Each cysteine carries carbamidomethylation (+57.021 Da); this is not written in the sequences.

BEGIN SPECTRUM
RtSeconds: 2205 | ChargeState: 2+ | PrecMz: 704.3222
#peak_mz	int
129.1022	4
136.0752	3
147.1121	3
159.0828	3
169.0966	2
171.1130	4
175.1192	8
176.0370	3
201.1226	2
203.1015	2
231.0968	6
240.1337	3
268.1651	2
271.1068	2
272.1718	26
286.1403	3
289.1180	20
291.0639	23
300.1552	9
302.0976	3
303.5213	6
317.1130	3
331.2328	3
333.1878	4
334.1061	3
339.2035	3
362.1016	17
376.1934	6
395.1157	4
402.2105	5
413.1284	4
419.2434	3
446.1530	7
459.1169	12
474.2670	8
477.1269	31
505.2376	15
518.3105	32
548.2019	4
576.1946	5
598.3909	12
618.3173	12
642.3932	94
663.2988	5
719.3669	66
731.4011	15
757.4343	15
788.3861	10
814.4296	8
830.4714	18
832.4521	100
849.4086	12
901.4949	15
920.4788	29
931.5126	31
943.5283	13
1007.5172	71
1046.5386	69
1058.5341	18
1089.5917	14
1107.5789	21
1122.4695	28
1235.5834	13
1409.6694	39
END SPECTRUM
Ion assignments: 175.12 [y1]; 376.19 [y3]; 505.24 [y4]; 618.32 [y5]; 719.37 [y6]; 832.45 [y7]; 931.51 [y8]; 1046.54 [y9]; 176.04 [b1]; 291.06 [b2]; 362.10 [b3]; 477.13 [b4]; 576.19 [b5]; 814.43 [y7-H2O]; 413.13 [b4-CH4SO]; 459.12 [b4-H2O]; 334.11 [a3]; 548.20 [a5]; 286.14 [internal ADV]; 302.10 [internal DAD]
Candidates:
- [Formyl]-M[Oxidation]DADVLTIENSR	probable
Modified residues: formylation on the N-terminus and oxidation on M1 | Theoretical neutral mass: 1406.6348 Da | Bond coverage: 10 of 11 | Order taken from the database: N10-S11

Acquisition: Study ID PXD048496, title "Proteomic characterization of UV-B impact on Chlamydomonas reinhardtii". Organism(s): Chlamydomonas reinhardtii. Cleavage enzyme: trypsin. Instrument | Q Exactive HF.